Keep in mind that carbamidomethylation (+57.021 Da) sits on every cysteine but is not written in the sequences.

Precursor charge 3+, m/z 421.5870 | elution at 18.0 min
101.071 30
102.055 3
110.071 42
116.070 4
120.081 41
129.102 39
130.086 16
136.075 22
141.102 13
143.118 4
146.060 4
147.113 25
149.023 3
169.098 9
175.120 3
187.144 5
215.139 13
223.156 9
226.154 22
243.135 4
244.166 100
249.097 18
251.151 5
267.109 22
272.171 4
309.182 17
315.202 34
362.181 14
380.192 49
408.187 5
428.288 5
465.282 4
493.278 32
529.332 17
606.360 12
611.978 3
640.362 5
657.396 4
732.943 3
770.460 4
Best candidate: IEHLLQTLAPK
Certainty: high
Other contenders: none close
Elemental formula: C58H99N15O16
Theoretical neutral mass: 1261.7394 Da
Matched intensity: 82%
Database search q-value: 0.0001
Order not fixed by the main ion series: I1-E2
Peaks accounted for:
147.113: y1
244.166: y2
315.202: y3
428.288: y4
529.332: y5
657.396: y6
243.135: b2
380.192: b3
493.278: b4
606.360: b5
129.102: y1-H2O
130.086: y1-NH3
226.154: y2-H2O
640.362: y6-NH3
362.181: b3-H2O
215.139: a2
465.282: a4
141.102: int(AP-CO)
169.098: int(AP)
223.156: int(HL-CO)
249.097: int(EH-H2O)
251.151: int(HL)
267.109: int(EH)
101.071: imm(Q)
102.055: imm(E)
110.071: imm(H)

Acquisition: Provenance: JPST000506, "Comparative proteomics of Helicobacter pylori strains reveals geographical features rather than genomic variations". Sample details: organism: Helicobacter pylori. The sample was digested using trypsin.